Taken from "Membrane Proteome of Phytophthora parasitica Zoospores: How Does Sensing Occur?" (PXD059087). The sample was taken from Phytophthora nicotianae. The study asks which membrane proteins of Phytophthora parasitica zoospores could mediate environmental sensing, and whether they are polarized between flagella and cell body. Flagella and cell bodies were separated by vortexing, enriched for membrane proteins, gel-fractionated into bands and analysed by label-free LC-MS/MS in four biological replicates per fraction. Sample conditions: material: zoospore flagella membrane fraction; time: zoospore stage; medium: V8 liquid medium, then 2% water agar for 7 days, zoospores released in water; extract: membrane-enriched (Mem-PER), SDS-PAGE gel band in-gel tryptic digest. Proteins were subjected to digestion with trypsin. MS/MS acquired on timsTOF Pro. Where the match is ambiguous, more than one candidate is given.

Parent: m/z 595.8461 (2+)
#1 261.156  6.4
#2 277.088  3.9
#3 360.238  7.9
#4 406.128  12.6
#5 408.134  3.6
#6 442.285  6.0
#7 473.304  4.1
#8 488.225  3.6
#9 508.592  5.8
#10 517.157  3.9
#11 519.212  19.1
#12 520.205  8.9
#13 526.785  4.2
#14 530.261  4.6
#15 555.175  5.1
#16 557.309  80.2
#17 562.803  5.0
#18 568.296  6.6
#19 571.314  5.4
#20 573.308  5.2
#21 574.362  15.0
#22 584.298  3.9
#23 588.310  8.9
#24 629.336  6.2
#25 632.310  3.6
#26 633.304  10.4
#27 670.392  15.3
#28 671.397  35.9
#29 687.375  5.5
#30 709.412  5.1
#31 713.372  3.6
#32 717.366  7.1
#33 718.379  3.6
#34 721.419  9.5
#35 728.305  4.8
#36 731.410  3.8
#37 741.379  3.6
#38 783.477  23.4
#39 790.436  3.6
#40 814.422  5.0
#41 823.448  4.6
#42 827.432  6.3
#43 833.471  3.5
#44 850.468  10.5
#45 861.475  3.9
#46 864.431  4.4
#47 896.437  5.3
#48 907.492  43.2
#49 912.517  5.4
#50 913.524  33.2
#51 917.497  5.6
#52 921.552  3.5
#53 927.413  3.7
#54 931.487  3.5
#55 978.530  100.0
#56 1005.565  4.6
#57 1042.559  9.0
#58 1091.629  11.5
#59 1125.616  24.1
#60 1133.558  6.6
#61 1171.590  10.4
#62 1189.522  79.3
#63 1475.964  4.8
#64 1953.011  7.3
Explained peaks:
| m/z | ion |
|---|---|
| 261.16 | y2 |
| 473.30 | y4 |
| 574.36 | y5 |
| 718.38 | b7 |
| 721.42 | y6 |
| 850.47 | y7 |
| 907.49 | y8 |
| 912.52 | b9-H2O |
| 978.53 | y9 |
ID: VLAGEFTIVNK
Conf.: very strong, 99%
Modified residues: none; Theoretical neutral mass: 1189.6707 Da; Precursor error: +5.9 ppm; Neutral mass: 1189.678 Da
Probably co-isolated: M(ox)EELLPDGLR/2 at m/z 594.80, with b2 277.09, b3 406.13, b4 519.21, y5 557.31, y6 670.39, y7 783.48